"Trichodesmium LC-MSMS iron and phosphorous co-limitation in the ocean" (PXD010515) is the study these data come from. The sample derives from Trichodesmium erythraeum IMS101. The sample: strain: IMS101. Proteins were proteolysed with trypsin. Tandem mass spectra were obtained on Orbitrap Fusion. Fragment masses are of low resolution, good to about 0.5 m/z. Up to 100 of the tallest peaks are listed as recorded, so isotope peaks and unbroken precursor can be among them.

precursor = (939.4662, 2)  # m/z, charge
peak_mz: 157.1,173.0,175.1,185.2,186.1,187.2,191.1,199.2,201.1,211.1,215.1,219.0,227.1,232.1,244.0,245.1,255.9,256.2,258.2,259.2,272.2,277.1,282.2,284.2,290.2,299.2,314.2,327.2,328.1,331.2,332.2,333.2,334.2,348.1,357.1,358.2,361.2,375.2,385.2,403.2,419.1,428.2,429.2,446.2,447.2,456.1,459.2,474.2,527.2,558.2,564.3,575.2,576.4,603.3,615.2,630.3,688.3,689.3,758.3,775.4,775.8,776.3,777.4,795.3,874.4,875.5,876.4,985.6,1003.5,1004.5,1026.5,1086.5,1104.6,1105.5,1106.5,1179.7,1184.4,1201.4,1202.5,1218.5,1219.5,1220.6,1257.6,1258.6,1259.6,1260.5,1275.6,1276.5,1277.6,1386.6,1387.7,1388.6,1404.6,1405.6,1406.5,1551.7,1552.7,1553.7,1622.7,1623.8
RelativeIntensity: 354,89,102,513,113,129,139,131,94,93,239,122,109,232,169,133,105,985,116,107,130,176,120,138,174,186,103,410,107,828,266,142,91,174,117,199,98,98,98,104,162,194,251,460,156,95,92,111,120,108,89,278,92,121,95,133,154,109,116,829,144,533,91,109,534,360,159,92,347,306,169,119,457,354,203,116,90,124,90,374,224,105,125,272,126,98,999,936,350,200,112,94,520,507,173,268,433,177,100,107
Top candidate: ALAAFEGNTEVSLEDVGR
Match probability: 0.99
Modified residues: none; Mass error: +0.6 ppm; Backbone bonds with an ion: 16 of 17; Source protein: Mg-protoporphyrin IX chelatase (Tery_3622, Q10YI2); Residues: 349-366; Protein's organism: Trichodesmium erythraeum; Residues the ladder does not order: A1-L2
Identified fragments:
* 157.1 = a2+
* 175.1 = y1+
* 185.2 = b2+
* 215.1 = y2-NH3+
* 232.1 = y2+
* 256.2 = b3+
* 299.2 = a4+
* 314.2 = y3-NH3+
* 327.2 = b4+
* 331.2 = y3+
* 428.2 = y4-H2O+
* 429.2 = y4-NH3+
* 446.2 = y4+
* 447.2 = y4+ isotope
* 456.1 = b5-H2O+
* 474.2 = b5+
* 558.2 = y5-NH3+
* 575.2 = y5+
* 576.4 = y5+ isotope
* 603.3 = b6+
* 688.3 = y6+
* 758.3 = y7-NH3+
* 775.4 = y7+
* 874.4 = y8+
* 1003.5 = y9+
* 1086.5 = b11-NH3+ or y10-H2O+
* 1104.6 = y10+
* 1105.5 = y10+ isotope
* 1218.5 = y11+
* 1219.5 = y11+ isotope
* 1257.6 = y12-H2O+
* 1258.6 = y12-NH3+
* 1259.6 = y12-NH3+ isotope
* 1275.6 = y12+
* 1276.5 = y12+ isotope
* 1386.6 = y13-H2O+
* 1387.7 = y13-H2O+ isotope
* 1404.6 = y13+
* 1405.6 = y13+ isotope
* 1551.7 = y14+
* 1622.7 = y15+
* 1623.8 = y15+ isotope